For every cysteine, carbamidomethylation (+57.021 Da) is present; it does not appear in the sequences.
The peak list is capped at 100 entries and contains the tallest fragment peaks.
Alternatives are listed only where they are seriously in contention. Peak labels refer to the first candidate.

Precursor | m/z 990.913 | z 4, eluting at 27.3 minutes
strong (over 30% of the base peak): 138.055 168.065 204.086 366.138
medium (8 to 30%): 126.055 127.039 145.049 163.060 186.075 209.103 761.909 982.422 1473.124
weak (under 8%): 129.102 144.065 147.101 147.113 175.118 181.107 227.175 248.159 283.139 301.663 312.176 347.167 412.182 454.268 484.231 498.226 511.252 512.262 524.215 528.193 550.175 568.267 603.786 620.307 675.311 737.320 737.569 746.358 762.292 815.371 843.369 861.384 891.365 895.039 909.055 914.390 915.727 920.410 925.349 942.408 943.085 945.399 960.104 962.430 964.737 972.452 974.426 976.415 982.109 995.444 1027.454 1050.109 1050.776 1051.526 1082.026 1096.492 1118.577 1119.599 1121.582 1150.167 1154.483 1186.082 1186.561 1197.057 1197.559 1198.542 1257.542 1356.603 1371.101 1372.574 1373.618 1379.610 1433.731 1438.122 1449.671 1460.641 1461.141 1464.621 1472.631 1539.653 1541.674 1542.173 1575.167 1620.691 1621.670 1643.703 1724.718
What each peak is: 175.118 [y1 +R] | 347.167 [y3 +GD] | 484.231 [y4 +H] | 995.444 [y8] | 498.226 [y8 2+] | 1257.542 [y10 +FD] | 1356.603 [y11 +V] | 1154.483 [y18 2+] | 815.371 [b7] | 962.430 [b8 +F] | 945.399 [b8-NH3] | 138.055 [HexNAc fragment] | 144.065 [HexNAc fragment] | 168.065 [HexNAc-2H2O] | 186.075 [HexNAc-H2O] | 204.086 [HexNAc] | 366.138 [HexHexNAc] | 528.193 [Hex2HexNAc] | 737.320 [Y1 4+] | 1575.167 [Y2 2+] | 737.569 [Y1 4+ isotope]
Candidate sequences:
* ALN[Glycan:HexNAc2Hex5]HSEYFHQCVFDLCTHHGDR as its M+1 isotope	0.90
Mods: an N-glycan of composition HexNAc2Hex5 on N3; Chemical formula: C164H243N39O71S2; Intensity explained: 52%; Source protein: Mucin-2 (Fcgbpl1, E9PVG8); Organism: Mus musculus

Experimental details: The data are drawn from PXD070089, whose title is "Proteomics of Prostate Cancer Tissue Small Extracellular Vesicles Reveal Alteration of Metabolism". Species of origin: Mus musculus. Digestion protease: trypsin. Fragmentation by HCD; spectra measured on Q Exactive HF.